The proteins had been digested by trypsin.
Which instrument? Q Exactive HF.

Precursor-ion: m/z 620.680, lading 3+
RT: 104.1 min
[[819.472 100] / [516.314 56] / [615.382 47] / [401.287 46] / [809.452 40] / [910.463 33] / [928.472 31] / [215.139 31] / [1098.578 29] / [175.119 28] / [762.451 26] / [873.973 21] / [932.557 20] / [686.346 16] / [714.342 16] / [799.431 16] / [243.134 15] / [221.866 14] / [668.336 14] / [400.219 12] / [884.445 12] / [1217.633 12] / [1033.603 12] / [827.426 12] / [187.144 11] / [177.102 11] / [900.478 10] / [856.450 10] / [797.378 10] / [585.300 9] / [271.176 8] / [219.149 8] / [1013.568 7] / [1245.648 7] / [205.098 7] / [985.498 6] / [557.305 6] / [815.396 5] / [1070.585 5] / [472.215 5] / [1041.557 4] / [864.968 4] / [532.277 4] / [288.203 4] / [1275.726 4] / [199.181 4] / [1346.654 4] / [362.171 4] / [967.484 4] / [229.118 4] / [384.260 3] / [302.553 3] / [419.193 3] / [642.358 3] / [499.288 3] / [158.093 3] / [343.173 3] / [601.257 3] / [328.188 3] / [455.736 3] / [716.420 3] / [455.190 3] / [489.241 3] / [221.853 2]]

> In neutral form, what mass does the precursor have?
1859.018 Da; that is (m/z − 1.00728) times 3.

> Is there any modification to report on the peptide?
The answer is no.

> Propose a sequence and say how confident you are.
LEGEREITLGFVDLLR
Confidence: secure

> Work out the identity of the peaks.
* 175.119 = y1 +R
* 288.203 = y2 +L
* 401.287 = y3 +L
* 516.314 = y4 +D
* 615.382 = y5 +V
* 762.451 = y6 +F
* 819.472 = y7 +G
* 932.557 = y8 +L
* 1033.603 = y9 +T
* 1275.726 = y11 +EI
* 716.420 = y12++ +R
* 809.452 = y14++ +GE
* 873.973 = y15++ +E
* 243.134 = b2 +LE
* 585.300 = b5 +GER
* 714.342 = b6 +E
* 827.426 = b7 +I
* 928.472 = b8 +T
* 1041.557 = b9 +L
* 1098.578 = b10 +G
* 1245.648 = b11 +F
* 158.093 = y1-NH3
* 271.176 = y2-NH3
* 384.260 = y3-NH3
* 499.288 = y4-NH3
* 864.968 = y15-H2O++
* 910.463 = b8-H2O
* 455.736 = b8-H2O++
* 215.139 = a2
* 557.305 = a5
* 686.346 = a6
* 799.431 = a7
* 900.478 = a8
* 1013.568 = a9
* 1070.585 = a10
* 177.102 = int GF-CO
* 205.098 = int GF
* 229.118 = int DL
* 328.188 = int VDL
* 343.173 = int GER
* 362.171 = int FVD
* 419.193 = int GFVD
* 472.215 = int EGER

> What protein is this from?
Ribulose bisphosphate carboxylase large chain (rbcL, O63094), residues 335 to 350; the same sequence is also encoded elsewhere (other genes: 1).